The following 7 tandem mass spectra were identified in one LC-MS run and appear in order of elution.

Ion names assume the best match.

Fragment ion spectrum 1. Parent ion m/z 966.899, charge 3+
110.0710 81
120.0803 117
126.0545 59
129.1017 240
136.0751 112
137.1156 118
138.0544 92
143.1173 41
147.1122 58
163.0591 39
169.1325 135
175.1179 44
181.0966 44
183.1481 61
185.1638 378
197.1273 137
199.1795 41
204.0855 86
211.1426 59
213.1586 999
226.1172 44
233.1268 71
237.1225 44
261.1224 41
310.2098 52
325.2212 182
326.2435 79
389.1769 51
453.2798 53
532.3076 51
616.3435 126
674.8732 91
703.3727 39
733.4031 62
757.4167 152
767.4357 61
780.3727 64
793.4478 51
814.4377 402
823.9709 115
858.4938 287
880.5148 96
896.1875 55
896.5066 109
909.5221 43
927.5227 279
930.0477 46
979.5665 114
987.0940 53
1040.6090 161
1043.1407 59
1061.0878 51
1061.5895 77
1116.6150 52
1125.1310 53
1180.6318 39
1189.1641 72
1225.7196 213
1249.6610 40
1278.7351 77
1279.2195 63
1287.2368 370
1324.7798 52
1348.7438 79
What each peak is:
147.1122: y1
532.3076: y5
757.4167: y7
814.4377: y8
927.5227: y9
1040.6090: y10
1225.7196: y12
1324.7798: y13
793.4478: y15++
979.5665: y18++
1061.0878: y19++
1125.1310: y20++
1189.1641: y21++
1287.2368: y23++
858.4938: y23+++
896.1875: y24+++
213.1586: b2
326.2435: b3
930.0477: b16++
1043.1407: b18++
129.1017: y1-H2O
909.5221: y9-H2O
1116.6150: y20-NH3++
1278.7351: y23-NH3++
185.1638: a2
169.1325: internal PV-CO
183.1481: internal IP-CO
197.1273: internal PV
211.1426: internal IP
226.1172: internal PQ
233.1268: internal YP-CO
261.1224: internal YP
310.2098: internal IPV
325.2212: internal PVK
453.2798: internal PVKQ
616.3435: internal PVKQY
733.4031: internal PKFNFV
120.0803: F immonium
136.0751: Y immonium
1061.5895: y19++ iso1
Peptide: VLIPVKQYPKFNFVGKILGPQGNTIK
Estimated confidence: 99%
Bond coverage: 15 of 25

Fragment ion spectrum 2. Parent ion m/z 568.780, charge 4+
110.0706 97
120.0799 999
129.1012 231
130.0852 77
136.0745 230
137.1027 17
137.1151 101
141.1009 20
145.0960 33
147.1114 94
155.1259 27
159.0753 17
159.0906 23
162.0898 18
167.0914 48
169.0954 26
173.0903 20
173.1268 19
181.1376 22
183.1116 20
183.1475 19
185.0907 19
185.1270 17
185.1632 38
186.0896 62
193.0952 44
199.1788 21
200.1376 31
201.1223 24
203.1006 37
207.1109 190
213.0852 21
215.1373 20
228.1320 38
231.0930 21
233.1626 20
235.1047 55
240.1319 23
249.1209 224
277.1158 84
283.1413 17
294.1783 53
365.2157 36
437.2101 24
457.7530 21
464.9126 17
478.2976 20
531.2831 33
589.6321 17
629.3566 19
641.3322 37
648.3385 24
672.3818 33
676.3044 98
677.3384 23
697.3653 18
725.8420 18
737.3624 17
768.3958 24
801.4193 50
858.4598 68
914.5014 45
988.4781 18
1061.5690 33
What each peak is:
672.3818: y6
801.4193: y7
914.5014: y8
457.7530: y8++
1061.5690: y9
531.2831: y9++
641.3322: y11++
277.1158: b2
249.1209: a2
185.1270: internal LA
110.0706: H immonium
120.0799: F immonium
136.0745: Y immonium
Peptide: FETEKNNGAGYFLEHLAFKG
Estimated confidence: 90%
Bond coverage: 6 of 19

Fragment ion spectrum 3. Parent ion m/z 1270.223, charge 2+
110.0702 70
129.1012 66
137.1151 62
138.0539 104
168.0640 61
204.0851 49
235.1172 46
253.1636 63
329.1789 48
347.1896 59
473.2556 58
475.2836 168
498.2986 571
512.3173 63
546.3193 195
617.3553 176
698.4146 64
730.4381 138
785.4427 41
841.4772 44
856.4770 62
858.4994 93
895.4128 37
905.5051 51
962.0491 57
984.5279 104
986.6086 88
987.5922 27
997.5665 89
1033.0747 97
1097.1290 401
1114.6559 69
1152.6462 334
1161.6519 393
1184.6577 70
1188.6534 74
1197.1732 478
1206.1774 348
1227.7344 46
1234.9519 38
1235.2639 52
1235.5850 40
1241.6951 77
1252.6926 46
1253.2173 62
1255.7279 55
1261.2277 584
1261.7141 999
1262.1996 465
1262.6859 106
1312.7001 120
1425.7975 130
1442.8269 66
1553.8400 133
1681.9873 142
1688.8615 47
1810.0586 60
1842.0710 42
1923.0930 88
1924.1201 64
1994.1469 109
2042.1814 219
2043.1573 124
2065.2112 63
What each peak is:
347.1896: y3
475.2836: y4
546.3193: y5
617.3553: y6
730.4381: y7
858.4994: y8
986.6086: y9
1114.6559: y10
1227.7344: y11
1442.8269: y13
498.2986: b4
698.4146: b6
785.4427: b7
856.4770: b8
984.5279: b9
1184.6577: b11
1312.7001: b12
1425.7975: b13
1553.8400: b14
841.4772: b15++
905.5051: b16++
1923.0930: b17
962.0491: b17++
1994.1469: b18
997.5665: b18++
1033.0747: b19++
1097.1290: b20++
1161.6519: b21++
1197.1732: b22++
129.1012: y1-H2O
329.1789: y3-H2O
253.1636: b2-NH3
1152.6462: b21-H2O++
1188.6534: b22-NH3++
1261.2277: precursor-H2O++
1261.7141: precursor-NH3++
Peptide: IRIDSLSAQLSQLQKQLAAKEAK
Estimated confidence: 90%
Bond coverage: 18 of 22

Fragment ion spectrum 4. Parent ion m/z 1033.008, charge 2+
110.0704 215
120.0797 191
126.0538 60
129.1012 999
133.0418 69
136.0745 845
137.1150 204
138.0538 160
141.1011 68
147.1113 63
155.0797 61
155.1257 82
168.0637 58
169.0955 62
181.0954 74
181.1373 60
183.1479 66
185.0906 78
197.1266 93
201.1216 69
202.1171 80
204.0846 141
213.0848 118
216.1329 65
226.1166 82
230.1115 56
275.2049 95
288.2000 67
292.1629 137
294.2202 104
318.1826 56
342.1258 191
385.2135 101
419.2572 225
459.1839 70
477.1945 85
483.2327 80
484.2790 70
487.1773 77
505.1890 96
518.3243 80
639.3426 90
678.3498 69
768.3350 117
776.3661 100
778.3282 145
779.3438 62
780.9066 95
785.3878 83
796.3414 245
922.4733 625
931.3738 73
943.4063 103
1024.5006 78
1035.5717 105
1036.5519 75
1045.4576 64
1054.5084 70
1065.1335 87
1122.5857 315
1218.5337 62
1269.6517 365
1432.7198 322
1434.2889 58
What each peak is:
147.1113: y1
275.2049: y2
419.2572: y4
518.3243: y5
678.3498: y6
922.4733: y8
1122.5857: y10
1269.6517: y11
1432.7198: y12
780.9066: y13++
342.1258: b3
505.1890: b4
796.3414: b6
943.4063: b7
129.1012: y1-H2O
487.1773: b4-H2O
778.3282: b6-H2O
213.0848: a2
477.1945: a4
201.1216: internal SL
216.1329: internal SK
292.1629: internal YK
120.0797: F immonium
133.0418: C(cam) immonium
136.0745: Y immonium
Peptide: [Gln->pyro-Glu]-QETYKYFSLPFC[Carbamidomethyl]VGSKK
Estimated confidence: 99%
Bond coverage: 11 of 16

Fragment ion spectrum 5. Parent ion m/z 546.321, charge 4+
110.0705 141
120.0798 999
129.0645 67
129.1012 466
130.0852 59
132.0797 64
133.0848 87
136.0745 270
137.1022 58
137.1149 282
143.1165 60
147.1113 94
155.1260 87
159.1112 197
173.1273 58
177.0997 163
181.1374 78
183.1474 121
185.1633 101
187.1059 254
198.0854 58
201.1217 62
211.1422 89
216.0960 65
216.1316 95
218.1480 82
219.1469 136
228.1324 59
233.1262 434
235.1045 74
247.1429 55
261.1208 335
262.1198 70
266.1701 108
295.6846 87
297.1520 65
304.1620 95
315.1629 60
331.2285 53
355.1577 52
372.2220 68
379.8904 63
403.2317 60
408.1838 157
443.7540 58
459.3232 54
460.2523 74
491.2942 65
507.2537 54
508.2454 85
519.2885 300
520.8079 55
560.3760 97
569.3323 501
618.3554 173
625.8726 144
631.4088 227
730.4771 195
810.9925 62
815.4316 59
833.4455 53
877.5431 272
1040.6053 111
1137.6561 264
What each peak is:
147.1113: y1
218.1480: y2
331.2285: y3
459.3232: y4
560.3760: y5
631.4088: y6
211.1422: y6+++
730.4771: y7
877.5431: y8
1040.6053: y9
520.8079: y9++
1137.6561: y10
569.3323: y10++
379.8904: y10+++
625.8726: y11++
216.1316: b2
372.2220: b4
519.2885: b5
618.3554: b6
833.4455: b8
129.1012: y1-H2O
130.0852: y1-NH3
201.1217: y2-NH3
815.4316: b8-H2O
491.2942: a5
159.1112: internal SV-CO
187.1059: internal SV
198.0854: internal QS-H2O
216.0960: internal QS
219.1469: internal VF-CO
228.1324: internal VQ
233.1262: internal PY-CO
247.1429: internal VF
261.1208: internal PY
297.1520: internal VQS-H2O
304.1620: internal GVF
315.1629: internal VQS
403.2317: internal GVFV
507.2537: internal PYFV
120.0798: F immonium
136.0745: Y immonium
Peptide: SKGVFVQSVLPYFVATKLAK
Estimated confidence: 99%
Bond coverage: 16 of 19

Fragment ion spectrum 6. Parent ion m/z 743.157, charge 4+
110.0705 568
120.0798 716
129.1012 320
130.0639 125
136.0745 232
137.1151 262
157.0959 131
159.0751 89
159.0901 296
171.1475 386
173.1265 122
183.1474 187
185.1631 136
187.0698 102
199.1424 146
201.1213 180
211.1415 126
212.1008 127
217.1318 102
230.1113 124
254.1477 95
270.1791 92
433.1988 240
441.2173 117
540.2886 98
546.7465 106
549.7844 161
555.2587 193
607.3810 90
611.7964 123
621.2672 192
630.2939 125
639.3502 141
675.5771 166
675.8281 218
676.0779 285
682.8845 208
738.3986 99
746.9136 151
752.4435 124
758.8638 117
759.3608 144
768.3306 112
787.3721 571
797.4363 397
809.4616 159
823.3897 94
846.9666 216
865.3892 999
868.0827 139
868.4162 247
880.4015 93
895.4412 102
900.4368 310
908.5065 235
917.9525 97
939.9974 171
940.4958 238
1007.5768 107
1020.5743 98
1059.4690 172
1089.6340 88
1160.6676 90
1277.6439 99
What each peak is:
1089.6340: y10
1160.6676: y11
682.8845: y13++
746.9136: y14++
797.4363: y15++
846.9666: y16++
939.9974: y18++
199.1424: b2
540.2886: b5
639.3502: b6
752.4435: b7
809.4616: b8
1277.6439: b13
129.1012: y1-H2O
738.3986: y14-NH3++
171.1475: a2
270.1791: internal VLG
441.2173: internal VGFH
110.0705: H immonium
120.0798: F immonium
940.4958: y18++ iso1
Peptide: VVGFHVLGPNAGEVTQGFAAALKC[Carbamidomethyl]GLTKK
Estimated confidence: 90%
Bond coverage: 12 of 28

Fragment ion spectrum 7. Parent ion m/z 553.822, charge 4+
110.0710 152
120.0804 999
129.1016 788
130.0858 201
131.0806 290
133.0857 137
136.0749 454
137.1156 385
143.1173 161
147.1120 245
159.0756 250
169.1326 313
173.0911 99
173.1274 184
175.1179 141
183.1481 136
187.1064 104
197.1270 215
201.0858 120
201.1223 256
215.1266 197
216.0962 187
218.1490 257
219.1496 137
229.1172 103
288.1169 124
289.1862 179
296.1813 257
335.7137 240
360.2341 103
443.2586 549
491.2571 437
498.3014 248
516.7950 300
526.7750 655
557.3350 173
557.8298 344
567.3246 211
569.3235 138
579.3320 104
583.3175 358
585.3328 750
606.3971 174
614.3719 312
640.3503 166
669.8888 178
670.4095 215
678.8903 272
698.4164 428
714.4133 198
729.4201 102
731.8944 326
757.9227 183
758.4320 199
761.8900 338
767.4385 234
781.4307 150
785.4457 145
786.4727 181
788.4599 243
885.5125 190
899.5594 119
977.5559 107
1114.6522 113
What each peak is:
147.1120: y1
218.1490: y2
289.1862: y3
786.4727: y7
899.5594: y8
1114.6522: y10
557.8298: y10++
614.3719: y11++
678.8903: y12++
714.4133: y13++
757.9227: y14++
498.3014: b4
585.3328: b5
698.4164: b6
785.4457: b7
129.1016: y1-H2O
130.0858: y1-NH3
201.1223: y2-NH3
669.8888: y12-H2O++
567.3246: b5-H2O
767.4385: b7-H2O
557.3350: a5
288.1169: internal SAQ[Deamidated]
Peptide: IRIDSLSAQ[Deamidated]LSQLQKQLAAK
Estimated confidence: 99%
Bond coverage: 12 of 19

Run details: Species sampled: Homo sapiens. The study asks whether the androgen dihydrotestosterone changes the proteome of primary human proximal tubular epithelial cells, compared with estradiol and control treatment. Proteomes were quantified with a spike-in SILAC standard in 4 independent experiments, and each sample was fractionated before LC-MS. The sample: material: primary proximal tubular epithelial cells; method: SILAC spike-in (heavy reference), Q Exactive. Peptide fragmentation: HCD.